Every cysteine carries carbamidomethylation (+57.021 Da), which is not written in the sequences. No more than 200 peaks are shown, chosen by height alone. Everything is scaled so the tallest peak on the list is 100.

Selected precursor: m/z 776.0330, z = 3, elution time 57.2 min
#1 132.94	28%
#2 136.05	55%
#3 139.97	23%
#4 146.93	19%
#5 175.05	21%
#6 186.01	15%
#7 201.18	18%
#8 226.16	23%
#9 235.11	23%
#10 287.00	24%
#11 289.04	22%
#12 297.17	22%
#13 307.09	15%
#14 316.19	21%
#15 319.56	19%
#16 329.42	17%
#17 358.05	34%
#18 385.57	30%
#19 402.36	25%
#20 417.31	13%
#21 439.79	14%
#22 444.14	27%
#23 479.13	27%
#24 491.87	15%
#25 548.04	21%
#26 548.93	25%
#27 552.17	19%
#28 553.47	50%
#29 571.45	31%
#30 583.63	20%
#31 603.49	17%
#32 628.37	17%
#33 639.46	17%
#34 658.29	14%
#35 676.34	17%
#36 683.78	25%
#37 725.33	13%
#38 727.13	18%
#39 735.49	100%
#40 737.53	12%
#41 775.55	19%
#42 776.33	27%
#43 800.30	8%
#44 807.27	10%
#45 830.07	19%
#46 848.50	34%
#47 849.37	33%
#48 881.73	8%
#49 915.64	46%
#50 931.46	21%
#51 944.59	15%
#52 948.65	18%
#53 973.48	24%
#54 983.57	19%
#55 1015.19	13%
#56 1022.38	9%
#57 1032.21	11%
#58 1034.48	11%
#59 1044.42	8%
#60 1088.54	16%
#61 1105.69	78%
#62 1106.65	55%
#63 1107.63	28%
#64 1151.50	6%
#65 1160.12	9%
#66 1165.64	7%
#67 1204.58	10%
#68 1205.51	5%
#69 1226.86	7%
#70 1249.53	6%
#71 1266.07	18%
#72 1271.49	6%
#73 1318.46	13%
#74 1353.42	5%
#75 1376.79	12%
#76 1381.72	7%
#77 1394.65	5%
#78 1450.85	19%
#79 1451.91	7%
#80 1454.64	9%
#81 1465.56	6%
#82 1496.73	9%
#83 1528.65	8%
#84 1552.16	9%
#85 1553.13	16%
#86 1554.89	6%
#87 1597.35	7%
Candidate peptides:
#1 QTACSQVTGQCPCLPHVINR [secure, 99%]
Bonds covered: 9 of 19 | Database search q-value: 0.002 | Taxon: Danio rerio | Order not fixed by the main ion series: Q1-Q6, V7-T8, G9-C11, P15-V17
Fragment annotation: 175.05 y_1, 289.04 y_2, 402.36 y_3, 444.14 b_4-NH3, 553.47 y_9 2+, 658.29 b_6-H2O, 676.34 b_6, 735.49 y_6, 848.50 y_7, 1088.54 y_9-NH3, 1105.69 y_9, 1106.65 y_9 isotope, 1318.46 b_12, 1450.85 y_12, 1451.91 y_12 isotope

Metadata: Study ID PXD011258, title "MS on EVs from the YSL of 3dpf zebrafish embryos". Origin (species): Danio rerio. The proteins had been digested by trypsin. MS/MS on LTQ Orbitrap, fragmentation by HCD. Fragment tolerance: 0.5 m/z.